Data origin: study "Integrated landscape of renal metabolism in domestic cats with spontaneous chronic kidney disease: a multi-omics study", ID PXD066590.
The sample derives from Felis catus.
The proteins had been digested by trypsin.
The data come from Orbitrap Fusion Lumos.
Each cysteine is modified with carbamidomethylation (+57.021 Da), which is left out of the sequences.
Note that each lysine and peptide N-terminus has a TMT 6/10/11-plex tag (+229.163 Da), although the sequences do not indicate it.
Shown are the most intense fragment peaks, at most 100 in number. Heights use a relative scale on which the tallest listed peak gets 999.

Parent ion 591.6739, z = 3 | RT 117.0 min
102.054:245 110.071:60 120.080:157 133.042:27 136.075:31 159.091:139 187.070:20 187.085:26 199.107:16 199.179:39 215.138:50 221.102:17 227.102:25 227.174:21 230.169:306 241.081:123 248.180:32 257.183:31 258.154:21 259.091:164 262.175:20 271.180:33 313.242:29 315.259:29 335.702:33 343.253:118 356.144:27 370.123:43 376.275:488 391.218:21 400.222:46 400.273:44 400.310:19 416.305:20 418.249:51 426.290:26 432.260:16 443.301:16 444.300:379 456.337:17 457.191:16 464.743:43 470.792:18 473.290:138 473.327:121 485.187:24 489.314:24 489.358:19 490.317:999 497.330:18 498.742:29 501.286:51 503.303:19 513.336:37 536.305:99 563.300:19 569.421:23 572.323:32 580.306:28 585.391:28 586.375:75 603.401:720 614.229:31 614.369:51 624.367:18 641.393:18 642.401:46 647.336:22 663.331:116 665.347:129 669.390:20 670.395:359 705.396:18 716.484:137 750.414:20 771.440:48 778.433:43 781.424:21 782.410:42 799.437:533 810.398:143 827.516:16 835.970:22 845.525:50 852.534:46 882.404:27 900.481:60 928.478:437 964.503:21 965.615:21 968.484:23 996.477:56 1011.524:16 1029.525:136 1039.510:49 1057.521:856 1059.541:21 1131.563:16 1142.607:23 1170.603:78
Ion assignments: y(1) (376.275) | y(2) (490.317) | y(3) (603.401) | y(4) (716.484) | y(5) (845.525) | b(1) (343.253) | b(2) (444.300) | b(4) (670.395) | b(5) (799.437) | b(6) (928.478) | b(7) (1057.521) | b(8) (1170.603) | y(2)-NH3 (473.290) | y(3)-H2O (585.391) | y(3)-NH3 (586.375) | y(5)-H2O (827.516) | b(2)-H2O (426.290) | b(5)-H2O (781.424) | b(7)-H2O (1039.510) | a(1) (315.259) | a(2) (416.305) | a(4) (642.401) | a(5) (771.440) | a(6) (900.481) | a(7) (1029.525) | a(8) (1142.607) | int(TP) (199.107) | int(IL-CO) (199.179) | int(PE) (227.102) | int(IL) (227.174) | int(EE-H2O) (241.081) | int(EE) (259.091) | int(PEE) (356.144) | int(TPEE) (457.191) | int(PEEE) (485.187) | int(PEEEE) (614.229) | imm E (102.054) | cleaved tag (230.169)
Proposed peptide: LTPEEEEILNK
Estimated confidence: 99%
Alternative assignments: none
Modifications: only the fixed ones
Formula: C73[13C]8H135N15[15N]2O26
Monoisotopic mass: 1771.9973 Da
Precursor error: +1.4 ppm
Intensity explained: 74%
From protein: 40S ribosomal protein S8 (RPS8, A0ABI7ZRW0)
Protein's organism: Felis catus
Order not shown by the fragments: P3-E4